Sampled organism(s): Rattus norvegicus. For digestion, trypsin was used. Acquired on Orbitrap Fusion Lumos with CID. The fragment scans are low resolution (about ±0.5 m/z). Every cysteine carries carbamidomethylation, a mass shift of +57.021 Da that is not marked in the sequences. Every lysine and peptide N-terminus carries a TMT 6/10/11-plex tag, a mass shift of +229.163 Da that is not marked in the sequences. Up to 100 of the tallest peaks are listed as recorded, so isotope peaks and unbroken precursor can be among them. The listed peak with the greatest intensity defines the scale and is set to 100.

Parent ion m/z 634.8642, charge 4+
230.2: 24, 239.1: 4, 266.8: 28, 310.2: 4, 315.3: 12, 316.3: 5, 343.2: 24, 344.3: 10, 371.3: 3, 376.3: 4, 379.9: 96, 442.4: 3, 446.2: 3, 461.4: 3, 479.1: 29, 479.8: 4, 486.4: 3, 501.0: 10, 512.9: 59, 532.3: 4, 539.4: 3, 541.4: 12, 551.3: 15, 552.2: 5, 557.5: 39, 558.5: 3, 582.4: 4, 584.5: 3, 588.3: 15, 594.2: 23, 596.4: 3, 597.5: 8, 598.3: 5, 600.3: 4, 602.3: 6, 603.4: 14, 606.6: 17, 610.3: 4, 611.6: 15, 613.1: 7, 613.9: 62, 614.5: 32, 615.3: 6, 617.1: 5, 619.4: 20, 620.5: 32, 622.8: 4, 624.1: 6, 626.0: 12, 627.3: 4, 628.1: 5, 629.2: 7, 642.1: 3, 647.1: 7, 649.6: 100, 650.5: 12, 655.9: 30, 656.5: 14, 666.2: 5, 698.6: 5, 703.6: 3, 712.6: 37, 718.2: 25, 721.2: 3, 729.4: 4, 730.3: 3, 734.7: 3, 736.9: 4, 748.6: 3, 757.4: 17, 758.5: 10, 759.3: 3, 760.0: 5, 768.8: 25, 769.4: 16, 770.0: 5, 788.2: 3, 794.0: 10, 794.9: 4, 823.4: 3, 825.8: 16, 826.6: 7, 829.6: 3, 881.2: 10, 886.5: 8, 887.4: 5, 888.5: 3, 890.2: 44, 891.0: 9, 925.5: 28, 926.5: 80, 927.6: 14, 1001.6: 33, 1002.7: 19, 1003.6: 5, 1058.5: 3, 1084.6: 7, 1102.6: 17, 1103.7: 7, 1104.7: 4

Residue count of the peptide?
18 residues.

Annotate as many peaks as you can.
532.3,y2 +KR
266.8,y2²⁺
379.9,y4²⁺ +PE
501.0,y6²⁺ +IE
557.5,y7²⁺ +I
613.9,y8²⁺ +I
649.6,y9²⁺ +A
718.2,y10²⁺ +H
479.1,y10³⁺
512.9,y11³⁺ +T
551.3,y12³⁺ +D
594.2,y13³⁺ +E
442.4,b2 +VL
541.4,b3 +V
757.4,b5 +SE
886.5,b6 +E
1001.6,b7 +D
1102.6,b8 +T
620.5,b9²⁺ +H
655.9,b10²⁺ +A
712.6,b11²⁺ +I
769.4,b12²⁺ +I
890.2,b14²⁺ +IE
1084.6,b8-H2O
881.2,b14-H2O²⁺
825.8,b13²⁺ or y12²⁺
1002.7,b7+i
1103.7,b8+i

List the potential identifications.
VLVSEEDTHAIIIEPEKR (prob. 0.99)

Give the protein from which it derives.
Fructose-1,6-bisphosphatase 1 (Fbp1, P19112), residues 94 to 111.

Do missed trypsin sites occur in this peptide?
No cut occurred after K17, so the count is 1.